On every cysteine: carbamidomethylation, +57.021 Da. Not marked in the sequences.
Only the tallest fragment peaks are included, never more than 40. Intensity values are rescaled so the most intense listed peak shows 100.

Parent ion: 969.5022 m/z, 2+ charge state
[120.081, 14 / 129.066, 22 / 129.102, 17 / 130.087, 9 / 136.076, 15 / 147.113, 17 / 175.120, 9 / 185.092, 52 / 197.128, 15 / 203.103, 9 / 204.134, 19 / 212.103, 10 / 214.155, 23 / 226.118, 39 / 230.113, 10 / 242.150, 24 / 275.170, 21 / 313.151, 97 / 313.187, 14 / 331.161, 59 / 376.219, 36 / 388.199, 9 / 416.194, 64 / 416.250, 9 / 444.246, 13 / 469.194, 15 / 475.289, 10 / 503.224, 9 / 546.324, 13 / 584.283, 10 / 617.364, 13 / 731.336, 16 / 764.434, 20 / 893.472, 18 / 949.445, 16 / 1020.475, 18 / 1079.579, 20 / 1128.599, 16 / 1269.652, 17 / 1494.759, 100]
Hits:
- TTQIPQW[+3.9949]SVEFAAVTAGK, probability 90%
Formula: C87H136N22O28
Theoretical neutral mass: 1936.9894 Da
Mass error: +0.2 ppm
Explained intensity: 85%
Bond coverage: 14 of 17
Order not shown by the fragments: P5-Q6, S8-V9
Interpreted peaks: 1494.76: y14; 313.15: b3-H2O; 416.19: internal-PQW[+3.9949]; 331.16: b3; 185.09: b2-H2O; 226.12: internal-PQ; 376.22: y4; 242.15: internal-QI; 214.16: internal-QI-CO; 129.07: internal-AG; 275.17: y3; 1079.58: y11; 764.43: y8; 204.13: y2; 893.47: y9; 147.11: y1; 129.10: y1-H2O; 1269.65: y12; 731.34: internal-PQW[+3.9949]SVE; 120.08: immonium F; 546.32: y6; 444.25: b4; 617.36: y7; 475.29: y5; 230.11: internal-TQ; 212.10: internal-TQ-H2O; 130.09: y1-NH3; 203.10: b2; 503.22: internal-PQW[+3.9949]S; 416.25: a4

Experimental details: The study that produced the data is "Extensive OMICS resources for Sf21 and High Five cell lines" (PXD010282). Species listed for the study: Spodoptera frugiperda and Trichoplusia ni. The sample: strain: Sf21; material: cells; extract: tryptic peptides, high pH reversed-phase prefractionated; method: MaxQuant Andromeda peak list, HCD FTMS. Digestion protease: trypsin. Charge deconvolution was applied to those fragments whose charge was readable.